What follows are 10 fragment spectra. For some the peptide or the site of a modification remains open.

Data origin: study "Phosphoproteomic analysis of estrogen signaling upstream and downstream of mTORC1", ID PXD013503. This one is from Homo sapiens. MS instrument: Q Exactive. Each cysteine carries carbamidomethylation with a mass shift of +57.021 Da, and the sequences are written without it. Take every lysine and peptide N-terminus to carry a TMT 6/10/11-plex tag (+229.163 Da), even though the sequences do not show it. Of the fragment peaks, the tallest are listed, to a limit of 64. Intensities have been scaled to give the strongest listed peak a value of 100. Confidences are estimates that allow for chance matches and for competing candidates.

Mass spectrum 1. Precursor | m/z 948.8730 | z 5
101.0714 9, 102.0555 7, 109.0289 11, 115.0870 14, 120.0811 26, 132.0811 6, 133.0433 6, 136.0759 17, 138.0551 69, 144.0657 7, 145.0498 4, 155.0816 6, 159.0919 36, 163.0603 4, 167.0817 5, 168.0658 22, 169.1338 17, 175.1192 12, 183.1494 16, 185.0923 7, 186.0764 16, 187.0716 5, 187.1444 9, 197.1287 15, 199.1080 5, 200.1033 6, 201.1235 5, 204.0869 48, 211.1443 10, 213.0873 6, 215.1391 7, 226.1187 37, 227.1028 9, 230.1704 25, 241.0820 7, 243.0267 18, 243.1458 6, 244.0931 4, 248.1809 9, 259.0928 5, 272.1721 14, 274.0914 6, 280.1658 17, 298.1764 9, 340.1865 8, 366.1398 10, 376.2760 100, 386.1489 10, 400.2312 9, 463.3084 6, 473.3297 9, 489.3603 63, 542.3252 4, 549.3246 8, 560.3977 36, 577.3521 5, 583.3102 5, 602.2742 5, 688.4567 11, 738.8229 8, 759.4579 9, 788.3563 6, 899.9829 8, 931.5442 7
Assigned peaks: no assignments
Putative peptide: unidentified
Observed mass: 4739.329 Da

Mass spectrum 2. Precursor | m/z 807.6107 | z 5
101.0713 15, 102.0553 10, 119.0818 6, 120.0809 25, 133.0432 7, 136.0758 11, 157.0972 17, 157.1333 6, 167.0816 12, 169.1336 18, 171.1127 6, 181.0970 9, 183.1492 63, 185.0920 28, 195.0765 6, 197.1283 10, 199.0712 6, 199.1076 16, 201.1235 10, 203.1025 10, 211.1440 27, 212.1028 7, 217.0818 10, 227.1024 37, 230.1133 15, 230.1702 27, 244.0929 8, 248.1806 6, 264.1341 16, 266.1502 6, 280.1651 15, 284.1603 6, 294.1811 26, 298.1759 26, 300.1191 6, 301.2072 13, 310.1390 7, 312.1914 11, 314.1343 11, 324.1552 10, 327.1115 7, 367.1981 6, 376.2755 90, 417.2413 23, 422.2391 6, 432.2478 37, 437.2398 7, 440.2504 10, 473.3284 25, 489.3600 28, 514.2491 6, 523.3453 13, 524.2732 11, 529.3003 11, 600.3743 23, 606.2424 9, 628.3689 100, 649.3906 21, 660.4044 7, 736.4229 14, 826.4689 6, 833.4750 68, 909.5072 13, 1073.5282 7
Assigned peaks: no assignments
Putative peptide: no peptide assigned
Observed mass: 4033.017 Da

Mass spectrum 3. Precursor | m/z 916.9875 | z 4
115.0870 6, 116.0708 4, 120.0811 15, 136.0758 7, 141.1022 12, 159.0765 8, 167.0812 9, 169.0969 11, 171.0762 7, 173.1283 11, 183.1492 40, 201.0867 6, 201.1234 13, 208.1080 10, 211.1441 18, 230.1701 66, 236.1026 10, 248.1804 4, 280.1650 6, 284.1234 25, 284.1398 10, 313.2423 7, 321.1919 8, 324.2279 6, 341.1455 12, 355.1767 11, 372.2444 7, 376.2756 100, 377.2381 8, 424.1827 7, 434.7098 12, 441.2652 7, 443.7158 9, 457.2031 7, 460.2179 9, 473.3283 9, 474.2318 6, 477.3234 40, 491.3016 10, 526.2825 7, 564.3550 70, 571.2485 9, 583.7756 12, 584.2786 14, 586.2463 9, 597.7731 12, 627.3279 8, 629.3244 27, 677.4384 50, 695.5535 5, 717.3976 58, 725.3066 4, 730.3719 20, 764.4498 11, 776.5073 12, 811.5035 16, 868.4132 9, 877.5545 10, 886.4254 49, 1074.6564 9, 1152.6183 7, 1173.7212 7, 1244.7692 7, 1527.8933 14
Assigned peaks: no assignments
Putative peptide: unidentified
Observed mass: 3663.921 Da

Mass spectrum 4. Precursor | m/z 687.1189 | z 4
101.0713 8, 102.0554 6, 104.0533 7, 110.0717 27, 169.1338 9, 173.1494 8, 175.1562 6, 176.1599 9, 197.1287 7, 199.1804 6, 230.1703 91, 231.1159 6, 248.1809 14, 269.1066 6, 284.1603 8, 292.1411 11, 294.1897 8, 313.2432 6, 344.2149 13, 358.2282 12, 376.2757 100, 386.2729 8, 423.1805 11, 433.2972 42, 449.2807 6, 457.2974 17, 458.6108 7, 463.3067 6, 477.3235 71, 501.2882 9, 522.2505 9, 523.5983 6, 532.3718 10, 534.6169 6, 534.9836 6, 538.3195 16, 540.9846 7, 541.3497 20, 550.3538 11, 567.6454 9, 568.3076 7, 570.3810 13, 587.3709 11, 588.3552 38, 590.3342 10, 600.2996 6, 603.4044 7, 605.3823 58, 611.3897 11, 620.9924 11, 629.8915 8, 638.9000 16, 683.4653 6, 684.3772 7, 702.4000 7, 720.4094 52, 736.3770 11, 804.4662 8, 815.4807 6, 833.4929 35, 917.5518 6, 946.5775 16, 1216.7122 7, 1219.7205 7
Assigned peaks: no assignments
Putative peptide: no confident match
Observed mass: 2744.446 Da

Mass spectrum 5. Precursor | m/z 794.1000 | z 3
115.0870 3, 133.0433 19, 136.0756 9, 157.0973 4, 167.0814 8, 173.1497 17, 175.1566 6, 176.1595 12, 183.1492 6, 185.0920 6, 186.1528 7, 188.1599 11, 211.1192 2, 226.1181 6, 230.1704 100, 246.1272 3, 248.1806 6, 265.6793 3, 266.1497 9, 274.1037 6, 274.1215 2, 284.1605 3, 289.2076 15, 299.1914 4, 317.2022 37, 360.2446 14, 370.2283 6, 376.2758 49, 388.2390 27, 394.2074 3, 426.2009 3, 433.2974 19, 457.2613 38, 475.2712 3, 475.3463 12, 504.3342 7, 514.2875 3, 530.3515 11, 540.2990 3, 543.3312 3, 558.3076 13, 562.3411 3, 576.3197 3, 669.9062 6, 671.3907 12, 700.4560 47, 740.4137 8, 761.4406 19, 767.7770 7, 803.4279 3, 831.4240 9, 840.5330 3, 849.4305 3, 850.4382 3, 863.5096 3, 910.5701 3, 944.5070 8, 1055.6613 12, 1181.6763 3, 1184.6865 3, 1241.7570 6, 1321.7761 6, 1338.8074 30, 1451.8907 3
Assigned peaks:
ion	m/z
y1	376.2758
y2	475.3463
y4	700.4560
y8	1055.6613
y10	1241.7570
y11	1338.8074
y11 2+	669.9062
y12	1451.8907
b1	317.2022
b2	388.2390
b3	475.2712
y6-NH3	910.5701
y11-NH3	1321.7761
b2-H2O	370.2283
b3-H2O	457.2613
b4-H3PO4	558.3076
b5-H3PO4	671.3907
b6-H3PO4	831.4240
b7-H3PO4	944.5070
a1	289.2076
a2	360.2446
parent-H3PO4 3+	761.4406
VG internal	157.0973
PS-H2O internal	167.0814
PS internal	185.0920
PQ internal	226.1181
LC-CO internal	246.1272
PSV-H2O internal	266.1497
LC internal	274.1215
PSV internal	284.1605
imm C(cam)	133.0433
tag ion	230.1704
Putative peptide: SAST(ph)LCLPSVGAARPQVK 80% or SAS(ph)TLCLPSVGAARPQVK 15%
Too few site-determining ions to place the modification firmly.
Observed mass: 2379.278 Da

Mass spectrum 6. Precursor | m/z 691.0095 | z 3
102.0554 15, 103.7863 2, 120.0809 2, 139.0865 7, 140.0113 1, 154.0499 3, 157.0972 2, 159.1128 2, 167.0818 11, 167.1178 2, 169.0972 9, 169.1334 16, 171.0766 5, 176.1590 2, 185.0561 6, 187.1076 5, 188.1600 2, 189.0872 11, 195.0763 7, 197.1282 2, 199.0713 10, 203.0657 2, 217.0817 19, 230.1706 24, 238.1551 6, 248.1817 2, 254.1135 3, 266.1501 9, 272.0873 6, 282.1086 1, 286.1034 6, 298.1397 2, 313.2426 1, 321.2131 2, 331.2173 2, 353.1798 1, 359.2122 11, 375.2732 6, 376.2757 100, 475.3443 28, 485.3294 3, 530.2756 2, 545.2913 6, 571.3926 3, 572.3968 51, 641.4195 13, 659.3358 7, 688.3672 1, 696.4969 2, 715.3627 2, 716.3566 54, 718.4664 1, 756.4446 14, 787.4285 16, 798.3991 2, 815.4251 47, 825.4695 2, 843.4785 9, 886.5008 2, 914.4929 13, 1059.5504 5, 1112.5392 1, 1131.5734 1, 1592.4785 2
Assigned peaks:
ion	m/z
y1	376.2757
y2	475.3443
y3	572.3968
b1	359.2122
b2	545.2913
b3	659.3358
b4	716.3566
b5	815.4251
b6	914.4929
y4-H3PO4	641.4195
y4-H3PO4 2+	321.2131
y5-H3PO4	756.4446
y6-H3PO4	843.4785
y8-H3PO4	1059.5504
y8-H3PO4 2+	530.2756
b5-NH3	798.3991
a1	331.2173
a4	688.3672
a5	787.4285
a6	886.5008
GV internal	157.0972
VS-CO internal	159.1128
VS-H2O internal	169.0972
PV-CO internal	169.1334
SD-H2O internal	185.0561
VS internal	187.1076
SE-CO internal	189.0872
PV internal	197.1282
SE-H2O internal	199.0713
SD internal	203.0657
SE internal	217.0817
imm E	102.0554
tag ion	230.1706
Putative peptide: EWNGVVSESDS(ph)PVK 99%
Explained intensity: 83%
Species: Homo sapiens
Observed mass: 2070.007 Da

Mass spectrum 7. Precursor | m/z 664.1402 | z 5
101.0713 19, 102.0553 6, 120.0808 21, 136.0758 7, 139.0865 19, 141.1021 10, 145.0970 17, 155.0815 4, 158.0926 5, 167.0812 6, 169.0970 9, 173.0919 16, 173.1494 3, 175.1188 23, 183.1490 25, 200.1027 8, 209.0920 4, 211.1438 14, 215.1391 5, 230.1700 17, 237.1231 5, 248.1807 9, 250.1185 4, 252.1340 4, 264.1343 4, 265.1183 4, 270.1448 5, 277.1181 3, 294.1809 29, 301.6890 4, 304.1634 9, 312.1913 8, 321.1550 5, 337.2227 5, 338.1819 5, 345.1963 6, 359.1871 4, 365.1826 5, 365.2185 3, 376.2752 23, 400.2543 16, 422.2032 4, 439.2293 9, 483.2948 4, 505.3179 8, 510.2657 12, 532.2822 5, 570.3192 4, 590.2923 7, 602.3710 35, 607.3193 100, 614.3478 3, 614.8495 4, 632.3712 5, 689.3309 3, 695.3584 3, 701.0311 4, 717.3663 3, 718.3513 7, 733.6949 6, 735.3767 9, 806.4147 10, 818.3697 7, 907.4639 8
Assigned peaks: no assignments
Putative peptide: no peptide assigned
Observed mass: 3315.665 Da

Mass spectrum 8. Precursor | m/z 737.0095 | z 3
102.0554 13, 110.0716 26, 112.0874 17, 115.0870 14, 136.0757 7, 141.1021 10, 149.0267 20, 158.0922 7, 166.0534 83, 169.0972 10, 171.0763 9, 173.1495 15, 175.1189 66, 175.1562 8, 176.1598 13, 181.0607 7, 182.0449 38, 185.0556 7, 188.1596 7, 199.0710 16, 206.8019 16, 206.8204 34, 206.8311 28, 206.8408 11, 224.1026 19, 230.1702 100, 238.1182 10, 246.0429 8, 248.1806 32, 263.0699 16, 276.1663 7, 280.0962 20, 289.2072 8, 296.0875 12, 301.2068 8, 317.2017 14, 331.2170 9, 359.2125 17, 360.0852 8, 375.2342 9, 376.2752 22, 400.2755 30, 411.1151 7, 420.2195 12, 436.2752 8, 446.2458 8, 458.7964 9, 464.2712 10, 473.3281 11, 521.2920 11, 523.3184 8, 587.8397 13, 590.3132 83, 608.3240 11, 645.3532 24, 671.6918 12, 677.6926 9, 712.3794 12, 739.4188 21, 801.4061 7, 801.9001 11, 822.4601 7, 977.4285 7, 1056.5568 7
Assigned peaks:
ion	m/z
y1	175.1189
y2	276.1663
y3	375.2342
y6	739.4188
b1	317.2017
b2	464.2712
b3	521.2920
y1-NH3	158.0922
y7-H3PO4	822.4601
y9-H3PO4	1056.5568
y12-H3PO4 2+	712.3794
b4-H3PO4	590.3132
b6-H3PO4	801.4061
a1	289.2072
a2	436.2752
imm H	110.0716
imm R-NH3	112.0874
imm Y	136.0757
tag ion	230.1702
Putative peptide: SFGS(ph)PNRAYT(ph)HQVVTR 99%
Explained intensity: 38%
Species: Homo sapiens
Observed mass: 2208.007 Da

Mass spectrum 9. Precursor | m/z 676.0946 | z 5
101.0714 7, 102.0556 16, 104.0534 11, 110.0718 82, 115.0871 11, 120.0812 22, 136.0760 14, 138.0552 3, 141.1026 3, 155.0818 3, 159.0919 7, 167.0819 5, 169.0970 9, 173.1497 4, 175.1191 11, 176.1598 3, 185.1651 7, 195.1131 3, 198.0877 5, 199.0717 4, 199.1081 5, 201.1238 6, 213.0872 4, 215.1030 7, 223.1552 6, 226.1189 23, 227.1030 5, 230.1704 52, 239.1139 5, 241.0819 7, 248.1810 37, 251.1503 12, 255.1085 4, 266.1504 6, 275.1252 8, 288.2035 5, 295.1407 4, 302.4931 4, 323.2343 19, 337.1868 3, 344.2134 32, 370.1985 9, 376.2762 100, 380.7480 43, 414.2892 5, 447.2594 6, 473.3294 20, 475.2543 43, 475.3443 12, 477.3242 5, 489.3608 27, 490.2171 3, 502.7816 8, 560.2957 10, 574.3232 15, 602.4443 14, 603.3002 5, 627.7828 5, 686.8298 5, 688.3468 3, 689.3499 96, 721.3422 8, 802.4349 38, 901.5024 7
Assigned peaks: no assignments
Putative peptide: unidentified
Observed mass: 3375.437 Da

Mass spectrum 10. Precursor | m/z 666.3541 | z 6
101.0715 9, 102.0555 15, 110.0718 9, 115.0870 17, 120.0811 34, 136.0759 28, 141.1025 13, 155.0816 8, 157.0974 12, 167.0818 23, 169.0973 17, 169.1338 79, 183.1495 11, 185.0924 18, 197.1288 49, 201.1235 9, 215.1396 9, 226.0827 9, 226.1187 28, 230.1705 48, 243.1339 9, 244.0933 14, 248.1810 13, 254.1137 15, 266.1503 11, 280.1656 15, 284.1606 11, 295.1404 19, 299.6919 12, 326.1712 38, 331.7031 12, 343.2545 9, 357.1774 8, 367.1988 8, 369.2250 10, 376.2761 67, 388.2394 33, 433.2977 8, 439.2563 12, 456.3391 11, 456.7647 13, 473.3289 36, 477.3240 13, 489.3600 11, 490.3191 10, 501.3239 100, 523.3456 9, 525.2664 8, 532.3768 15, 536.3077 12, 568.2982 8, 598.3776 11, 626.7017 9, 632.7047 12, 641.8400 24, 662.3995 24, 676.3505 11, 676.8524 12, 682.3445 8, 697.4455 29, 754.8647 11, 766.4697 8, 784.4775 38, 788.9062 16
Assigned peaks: no assignments
Putative peptide: unidentified
Observed mass: 3992.081 Da